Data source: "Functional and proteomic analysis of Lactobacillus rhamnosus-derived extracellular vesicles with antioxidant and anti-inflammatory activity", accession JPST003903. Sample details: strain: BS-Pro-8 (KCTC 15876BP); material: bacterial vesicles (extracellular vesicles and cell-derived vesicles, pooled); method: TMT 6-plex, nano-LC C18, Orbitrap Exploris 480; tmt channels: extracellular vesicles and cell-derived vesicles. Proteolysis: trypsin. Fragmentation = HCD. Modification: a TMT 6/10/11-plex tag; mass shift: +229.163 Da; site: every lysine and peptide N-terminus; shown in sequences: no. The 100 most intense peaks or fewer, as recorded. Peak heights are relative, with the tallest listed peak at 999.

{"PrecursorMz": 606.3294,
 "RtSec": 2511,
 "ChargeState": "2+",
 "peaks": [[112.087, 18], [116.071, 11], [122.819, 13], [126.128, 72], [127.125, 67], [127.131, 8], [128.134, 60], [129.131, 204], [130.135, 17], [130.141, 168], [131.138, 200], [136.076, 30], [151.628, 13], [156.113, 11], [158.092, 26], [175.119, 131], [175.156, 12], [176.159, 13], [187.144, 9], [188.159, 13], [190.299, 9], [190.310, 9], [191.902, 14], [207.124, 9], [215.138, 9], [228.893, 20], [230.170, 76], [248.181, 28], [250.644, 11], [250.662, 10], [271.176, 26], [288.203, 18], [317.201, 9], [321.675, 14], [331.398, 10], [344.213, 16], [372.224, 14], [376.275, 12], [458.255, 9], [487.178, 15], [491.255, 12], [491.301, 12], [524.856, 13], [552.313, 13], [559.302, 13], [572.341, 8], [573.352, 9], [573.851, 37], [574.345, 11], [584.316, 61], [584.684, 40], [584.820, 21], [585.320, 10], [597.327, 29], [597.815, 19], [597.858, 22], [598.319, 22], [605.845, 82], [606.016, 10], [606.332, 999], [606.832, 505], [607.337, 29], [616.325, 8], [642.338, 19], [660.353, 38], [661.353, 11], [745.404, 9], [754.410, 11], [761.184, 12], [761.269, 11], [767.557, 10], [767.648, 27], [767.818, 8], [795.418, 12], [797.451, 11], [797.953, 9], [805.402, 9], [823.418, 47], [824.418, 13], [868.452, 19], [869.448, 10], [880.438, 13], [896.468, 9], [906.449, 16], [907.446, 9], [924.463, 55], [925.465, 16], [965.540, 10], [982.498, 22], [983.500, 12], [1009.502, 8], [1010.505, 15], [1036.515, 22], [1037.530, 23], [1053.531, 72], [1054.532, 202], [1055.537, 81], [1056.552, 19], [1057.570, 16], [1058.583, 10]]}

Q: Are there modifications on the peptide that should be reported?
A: No.

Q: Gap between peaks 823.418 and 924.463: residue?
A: Delta = 101.045; match: threonine (T) (residue mass 101.048).

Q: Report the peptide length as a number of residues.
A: Its length is 8 residues.

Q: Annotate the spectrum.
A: 175.119: y1 +R, 288.203: y2 +L, 552.313: y4 +YT, 754.410: y6 +TT, 868.452: y7 +N, 344.213: b1 +N, 458.255: b2 +N, 559.302: b3 +T, 660.353: b4 +T, 823.418: b5 +Y, 924.463: b6 +T, 158.092: y1-NH3, 271.176: y2-NH3, 372.224: y3-NH3, 642.338: b4-H2O, 805.402: b5-H2O, 906.449: b6-H2O, 795.418: a5, 896.468: a6, 597.327: precursor-H2O^2, 597.815: precursor-NH3^2, 606.332: precursor^2, 112.087: Imm-R-NH3, 136.076: Imm-Y, 230.170: cleaved tag, 126.128: tag reporter, 127.125: tag reporter, 127.131: tag reporter, 128.134: tag reporter, 129.131: tag reporter, 130.135: tag reporter, 130.141: tag reporter, 131.138: tag reporter, 598.319: precursor-NH3^2 M+1, 606.832: precursor^2 M+1, 607.337: precursor^2 M+2, 661.353: b4 M+1, 824.418: b5 M+1, 869.448: y7 M+1, 907.446: b6-H2O M+1, 925.465: b6 M+1

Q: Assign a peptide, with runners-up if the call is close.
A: NNTTYTLR
How sure: strong, 90%

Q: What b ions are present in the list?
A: b1, b2, b3, b4, b5 and b6.